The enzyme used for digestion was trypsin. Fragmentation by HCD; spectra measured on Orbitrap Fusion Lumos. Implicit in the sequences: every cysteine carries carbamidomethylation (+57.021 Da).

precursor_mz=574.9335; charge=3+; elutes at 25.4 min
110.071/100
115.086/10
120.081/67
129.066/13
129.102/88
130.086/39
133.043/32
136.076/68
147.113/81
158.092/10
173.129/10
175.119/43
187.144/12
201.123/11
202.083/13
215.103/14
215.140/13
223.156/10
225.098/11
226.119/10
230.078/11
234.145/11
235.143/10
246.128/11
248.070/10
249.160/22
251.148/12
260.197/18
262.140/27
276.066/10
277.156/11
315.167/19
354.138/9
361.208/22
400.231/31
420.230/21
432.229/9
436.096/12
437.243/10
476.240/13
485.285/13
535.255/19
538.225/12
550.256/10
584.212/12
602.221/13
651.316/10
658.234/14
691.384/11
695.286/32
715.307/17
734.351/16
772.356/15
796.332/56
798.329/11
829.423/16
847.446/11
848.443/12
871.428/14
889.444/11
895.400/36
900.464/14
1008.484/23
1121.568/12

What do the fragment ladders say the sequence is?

The precursor's neutral mass is 1721.779 Da, given m/z 574.9335 and charge 3+.

y series, read from the C-terminus, beginning at water plus a proton (19.018):
y1 147.113: +128.095 = K
y2 260.197: +113.084 = L/I
y3 420.230: +160.033 = C(+57.02)
y4 535.255: +115.025 = D
y5 695.286: +160.031 = C(+57.02)
y6 796.332: +101.046 = T
y7 895.400: +99.068 = V
y8 1008.484: +113.084 = L/I
y9 1121.568: +113.084 = L/I
Delta mass, final y ion to intact peptide (MH+): 601.22 = an unread stretch

b-ion series, N-terminus onward, starting at 1.007 (a proton):
b? 602.221: +601.214 = an unread stretch
b? 715.307: +113.086 = L/I

From these steps alone: (601.214 Da)LLVTCDCLK. L stands for leucine or isoleucine, which have the same mass.

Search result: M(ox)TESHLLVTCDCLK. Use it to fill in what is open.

- M(ox)TESH: calculated 601.217, observed 601.214
The peptide's calculated mass is 1721.779 Da.

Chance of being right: 99%
Labelled peaks: 110.071 is imm H; 129.102 is y1-18; 130.086 is y1-17; 133.043 is imm C(cam); 147.113 is y1; 260.197 is y2; 354.138 is internal ESH; 420.230 is y3; 436.096 is internal CDC; 535.255 is y4; 538.225 is b5-64; 584.212 is b5-18; 602.221 is b5; 695.286 is y5; 715.307 is b6; 796.332 is y6; 895.400 is y7; 1008.484 is y8; 1121.568 is y9